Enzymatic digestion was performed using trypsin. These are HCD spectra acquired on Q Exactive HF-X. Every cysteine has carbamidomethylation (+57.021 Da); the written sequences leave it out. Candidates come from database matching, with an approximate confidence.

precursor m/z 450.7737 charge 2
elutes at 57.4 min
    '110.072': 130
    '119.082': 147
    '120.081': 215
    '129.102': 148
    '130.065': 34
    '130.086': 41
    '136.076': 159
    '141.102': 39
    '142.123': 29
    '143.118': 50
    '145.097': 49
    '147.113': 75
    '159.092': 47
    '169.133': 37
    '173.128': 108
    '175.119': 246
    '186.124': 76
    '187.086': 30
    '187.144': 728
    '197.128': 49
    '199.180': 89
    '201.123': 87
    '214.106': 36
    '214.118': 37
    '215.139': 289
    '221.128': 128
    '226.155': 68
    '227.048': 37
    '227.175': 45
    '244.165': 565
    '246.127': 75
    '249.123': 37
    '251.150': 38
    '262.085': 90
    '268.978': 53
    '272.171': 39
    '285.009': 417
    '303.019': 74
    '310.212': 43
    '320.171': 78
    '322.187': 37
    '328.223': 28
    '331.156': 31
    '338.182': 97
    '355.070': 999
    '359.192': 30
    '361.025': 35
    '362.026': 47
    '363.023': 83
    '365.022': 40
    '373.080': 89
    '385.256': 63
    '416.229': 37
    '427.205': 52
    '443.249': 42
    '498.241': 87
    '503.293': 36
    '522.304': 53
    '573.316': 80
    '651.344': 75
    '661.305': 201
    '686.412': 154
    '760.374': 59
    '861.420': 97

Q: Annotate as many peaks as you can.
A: 147.113 (y1); 244.165 (y2); 359.192 (y3); 686.412 (y6); 215.139 (b2); 328.223 (b3); 129.102 (y1-H2O); 130.086 (y1-NH3); 226.155 (y2-H2O); 197.128 (b2-H2O); 310.212 (b3-H2O); 187.144 (a2); 443.249 (LTID internal)

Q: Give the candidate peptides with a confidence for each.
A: TLLTIDPK (prob. 0.99)
Probably co-isolated: TCLLTVYAHDR [z=3] - 175.119 (y1); 262.085 (b2); 427.205 (y3); 498.241 (y4); 661.305 (y5); 760.374 (y6); 861.420 (y7)